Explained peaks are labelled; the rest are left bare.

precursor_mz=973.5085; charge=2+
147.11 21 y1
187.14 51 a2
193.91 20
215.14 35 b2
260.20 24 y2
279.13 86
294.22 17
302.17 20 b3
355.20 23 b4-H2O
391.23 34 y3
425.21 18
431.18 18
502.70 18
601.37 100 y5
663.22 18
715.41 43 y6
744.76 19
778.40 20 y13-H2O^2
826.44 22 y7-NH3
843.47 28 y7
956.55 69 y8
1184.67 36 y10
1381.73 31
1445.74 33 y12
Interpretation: TISAQNM(ox)DILQNPLMIK, probability 99%
Precursor error: +0.6 ppm
Matched intensity: 70%
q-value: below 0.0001
Protein: Alpha-N-acetylgalactosaminidase (NAGA, Q58DH9)
Protein's organism: Bos taurus
Neutral mass: 1945.002 Da

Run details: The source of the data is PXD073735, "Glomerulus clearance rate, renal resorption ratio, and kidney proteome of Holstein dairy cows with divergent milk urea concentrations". The analysed material came from Bos taurus. Recorded for this sample: strain: German Holstein; material: kidney cortex and medulla; medium: total mixed ration, 15% crude protein. The proteins had been digested by trypsin. Spectra from Q Exactive HF.